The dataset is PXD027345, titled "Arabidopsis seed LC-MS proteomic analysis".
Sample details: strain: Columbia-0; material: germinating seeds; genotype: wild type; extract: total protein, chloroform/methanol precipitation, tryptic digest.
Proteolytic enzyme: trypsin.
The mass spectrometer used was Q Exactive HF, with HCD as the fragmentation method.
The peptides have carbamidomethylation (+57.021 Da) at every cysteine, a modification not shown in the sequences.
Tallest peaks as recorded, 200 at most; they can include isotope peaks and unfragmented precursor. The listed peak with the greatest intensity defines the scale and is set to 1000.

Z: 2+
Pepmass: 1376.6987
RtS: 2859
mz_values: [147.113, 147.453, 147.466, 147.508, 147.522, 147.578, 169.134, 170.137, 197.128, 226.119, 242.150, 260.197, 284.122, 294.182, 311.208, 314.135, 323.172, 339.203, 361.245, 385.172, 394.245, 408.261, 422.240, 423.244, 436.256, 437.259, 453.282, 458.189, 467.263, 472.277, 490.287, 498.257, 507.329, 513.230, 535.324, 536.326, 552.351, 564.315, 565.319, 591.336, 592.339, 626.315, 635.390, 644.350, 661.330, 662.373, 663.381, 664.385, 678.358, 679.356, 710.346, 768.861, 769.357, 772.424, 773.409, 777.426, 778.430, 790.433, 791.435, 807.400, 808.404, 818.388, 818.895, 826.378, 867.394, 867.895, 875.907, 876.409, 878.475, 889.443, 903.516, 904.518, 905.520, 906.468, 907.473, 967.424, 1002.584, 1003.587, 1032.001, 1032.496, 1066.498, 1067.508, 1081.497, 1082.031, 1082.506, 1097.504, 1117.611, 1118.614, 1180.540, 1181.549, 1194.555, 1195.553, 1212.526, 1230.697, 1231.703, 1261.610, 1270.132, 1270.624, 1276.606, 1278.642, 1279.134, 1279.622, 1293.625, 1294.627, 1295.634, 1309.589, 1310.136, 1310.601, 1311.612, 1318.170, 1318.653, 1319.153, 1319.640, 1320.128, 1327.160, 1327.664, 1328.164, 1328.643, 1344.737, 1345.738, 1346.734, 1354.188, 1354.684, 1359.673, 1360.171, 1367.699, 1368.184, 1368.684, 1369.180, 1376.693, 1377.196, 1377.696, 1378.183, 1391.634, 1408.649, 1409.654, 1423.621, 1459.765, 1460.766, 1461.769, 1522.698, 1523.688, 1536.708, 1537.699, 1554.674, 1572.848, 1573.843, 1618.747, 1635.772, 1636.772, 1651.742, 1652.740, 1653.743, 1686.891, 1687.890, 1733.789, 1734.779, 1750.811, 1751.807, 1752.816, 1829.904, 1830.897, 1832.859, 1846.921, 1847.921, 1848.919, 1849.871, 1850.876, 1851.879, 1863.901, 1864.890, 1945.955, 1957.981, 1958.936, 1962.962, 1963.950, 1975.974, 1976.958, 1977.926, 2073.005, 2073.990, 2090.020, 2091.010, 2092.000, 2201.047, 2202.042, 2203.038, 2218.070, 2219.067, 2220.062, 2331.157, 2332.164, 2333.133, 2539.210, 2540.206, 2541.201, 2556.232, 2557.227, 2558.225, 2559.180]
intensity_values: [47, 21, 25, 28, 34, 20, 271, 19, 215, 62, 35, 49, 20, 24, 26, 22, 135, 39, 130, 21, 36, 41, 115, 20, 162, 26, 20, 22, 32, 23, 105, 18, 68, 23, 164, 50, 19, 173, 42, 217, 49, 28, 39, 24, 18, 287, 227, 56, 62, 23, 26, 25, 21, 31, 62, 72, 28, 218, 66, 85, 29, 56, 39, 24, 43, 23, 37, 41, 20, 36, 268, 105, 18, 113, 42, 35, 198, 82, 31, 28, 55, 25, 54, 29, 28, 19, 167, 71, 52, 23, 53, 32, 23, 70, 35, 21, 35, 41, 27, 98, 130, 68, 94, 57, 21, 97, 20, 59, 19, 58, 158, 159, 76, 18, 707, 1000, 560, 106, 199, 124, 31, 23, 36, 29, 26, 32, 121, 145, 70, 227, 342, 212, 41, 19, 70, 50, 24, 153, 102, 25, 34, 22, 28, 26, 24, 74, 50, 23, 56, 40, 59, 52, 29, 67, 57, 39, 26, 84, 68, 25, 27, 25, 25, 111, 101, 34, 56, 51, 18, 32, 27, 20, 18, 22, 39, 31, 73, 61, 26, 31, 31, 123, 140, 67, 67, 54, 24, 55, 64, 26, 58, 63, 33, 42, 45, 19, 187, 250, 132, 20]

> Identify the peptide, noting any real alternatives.
1) VPPQLQNECNLDNLDVLQATETIK: very high

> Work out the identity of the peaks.
147.113 = y1, 169.134 = a2, 170.137 = a2 13C, 197.128 = b2, 226.119 = internal PQ, 242.150 = internal QL, 260.197 = y2, 294.182 = b3, 323.172 = internal PPQ, 339.203 = internal PQL, 361.245 = y3, 394.245 = a4, 422.240 = b4, 423.244 = b4 13C, 436.256 = internal PPQL, 437.259 = internal PPQL 13C, 458.189 = internal DNLD, 467.263 = internal PQLQ, 472.277 = y4-H2O, 490.287 = y4, 507.329 = a5, 535.324 = b5, 536.326 = b5 13C, 564.315 = internal PPQLQ, 565.319 = internal PPQLQ 13C, 591.336 = y5, 592.339 = y5 13C, 662.373 = y6, 663.381 = y6 13C, 664.385 = y6 13C2, 678.358 = internal PPQLQN, 679.356 = internal PPQLQN 13C, 710.346 = internal PQLQNE, 772.424 = y7-H2O, 773.409 = y7-NH3, 777.426 = b7, 778.430 = b7 13C, 790.433 = y7, 791.435 = y7 13C, 878.475 = a8, 889.443 = b8-NH3, 903.516 = y8, 904.518 = y8 13C, 905.520 = y8 13C2, 906.468 = b8, 907.473 = b8 13C, 1002.584 = y9, 1003.587 = y9 13C, 1066.498 = b9, 1067.508 = b9 13C, 1117.611 = y10, 1118.614 = y10 13C, 1180.540 = b10, 1181.549 = b10 13C, 1230.697 = y11, 1231.703 = y11 13C, 1270.132 = y22-NH3(2+), 1270.624 = y22-NH3(2+) 13C, 1276.606 = b11-NH3, 1278.642 = y22(2+), 1279.134 = y22(2+) 13C, 1293.625 = b11, 1294.627 = b11 13C, 1295.634 = b11 13C2, 1318.653 = y23-NH3(2+), 1319.153 = y23-NH3(2+) 13C, 1327.160 = y23(2+), 1327.664 = y23(2+) 13C, 1328.164 = y23(2+) 13C2, 1344.737 = y12, 1345.738 = y12 13C, 1346.734 = y12 13C2, 1367.699 = parent-H2O(2+), 1368.184 = parent-NH3(2+), 1368.684 = parent-NH3(2+) 13C, 1369.180 = parent-NH3(2+) 13C2, 1376.693 = parent(2+), 1377.196 = parent(2+) 13C, 1377.696 = parent(2+) 13C2, 1391.634 = b12-NH3, 1408.649 = b12, 1409.654 = b12 13C, 1459.765 = y13, 1460.766 = y13 13C, 1461.769 = y13 13C2, 1522.698 = b13, 1523.688 = b13 13C, 1572.848 = y14, 1573.843 = y14 13C, 1618.747 = b14-NH3, 1635.772 = b14, 1636.772 = b14 13C, 1686.891 = y15, 1687.890 = y15 13C, 1733.789 = b15-NH3, 1734.779 = b15-NH3 13C, 1750.811 = b15, 1751.807 = b15 13C, 1752.816 = b15 13C2, 1829.904 = y16-NH3, 1830.897 = y16-NH3 13C, 1832.859 = b16-NH3, 1846.921 = y16, 1847.921 = y16 13C, 1848.919 = y16 13C2, 1849.871 = b16, 1850.876 = b16 13C, 1851.879 = b16 13C2, 1958.936 = y17-NH3, 1962.962 = b17, 1963.950 = b17 13C, 1975.974 = y17, 2073.005 = b18-H2O, 2090.020 = y18, 2091.010 = y18 13C, 2092.000 = y18 13C2, 2201.047 = y19-NH3, 2202.042 = y19-NH3 13C, 2203.038 = y19-NH3 13C2, 2218.070 = y19, 2219.067 = y19 13C, 2220.062 = y19 13C2, 2331.157 = y20, 2332.164 = y20 13C